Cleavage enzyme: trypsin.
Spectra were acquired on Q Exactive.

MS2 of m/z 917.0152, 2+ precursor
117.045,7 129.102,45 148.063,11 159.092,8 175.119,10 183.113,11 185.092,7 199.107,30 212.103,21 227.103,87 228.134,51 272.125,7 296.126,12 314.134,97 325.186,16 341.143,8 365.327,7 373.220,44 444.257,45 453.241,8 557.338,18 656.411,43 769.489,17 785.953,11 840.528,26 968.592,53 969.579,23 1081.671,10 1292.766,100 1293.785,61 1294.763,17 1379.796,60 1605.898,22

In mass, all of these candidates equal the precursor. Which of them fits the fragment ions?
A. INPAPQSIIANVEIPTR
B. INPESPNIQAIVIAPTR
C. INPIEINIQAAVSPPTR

Answer: B
The b and y ions that match come to 5 for A, 14 for B and 5 for C.

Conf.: 99%
Fragment ions: 175.119 -> y_1 | 185.092 -> SP internal | 199.107 -> PT internal | 212.103 -> NP internal | 227.103 -> PE internal | 228.134 -> b_2 | 296.126 -> PES-H2O internal | 314.134 -> PES internal | 325.186 -> b_3 | 341.143 -> NPE internal | 373.220 -> y_3 | 444.257 -> y_4 | 557.338 -> y_5 | 656.411 -> y_6 | 769.489 -> y_7 | 840.528 -> y_8 | 968.592 -> y_9 | 1081.671 -> y_10 | 1292.766 -> y_12 | 1379.796 -> y_13 | 1605.898 -> y_15